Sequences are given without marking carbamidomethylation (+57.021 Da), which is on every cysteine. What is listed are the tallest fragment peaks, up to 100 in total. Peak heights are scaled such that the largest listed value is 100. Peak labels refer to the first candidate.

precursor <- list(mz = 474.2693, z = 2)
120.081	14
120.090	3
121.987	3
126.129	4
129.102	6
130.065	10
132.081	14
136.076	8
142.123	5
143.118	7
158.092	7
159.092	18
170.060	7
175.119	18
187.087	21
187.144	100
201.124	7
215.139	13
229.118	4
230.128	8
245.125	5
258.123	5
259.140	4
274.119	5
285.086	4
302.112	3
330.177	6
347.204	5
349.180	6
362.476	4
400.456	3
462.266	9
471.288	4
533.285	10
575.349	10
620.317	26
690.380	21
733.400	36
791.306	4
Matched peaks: 158.092 -> y1-NH3, 159.092 -> immonium W, 175.119 -> y1, 187.144 -> a2, 201.124 -> int. LS, 215.139 -> b2, 230.128 -> int. WA-CO, 258.123 -> int. WA, 259.140 -> y2-NH3, 274.119 -> int. SW, 330.177 -> y3-NH3, 347.204 -> y3, 533.285 -> y4, 620.317 -> y5, 733.400 -> y6
Plausible peptides:
- TLLSWATR [almost certain, 99%]
PTMs: none | Chemical formula: C43H70N12O12 | Mass error: +0.5 ppm | Explained intensity: 60% | Bonds covered: 5 of 7 | From protein: Acetylglutamate kinase (argB, B4F1G7) | Precursor neutral mass: 946.524 Da | Order taken from the database: T1-L2, A6-T7

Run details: The study's record names Candida albicans and Proteus mirabilis HI4320. Sample details: strain: HI4320; medium: KBM cell culture medium; treatment: none (unconditioned medium); time: 5 h. The sample was digested using trypsin. Tandem mass spectra were obtained on Q Exactive HF.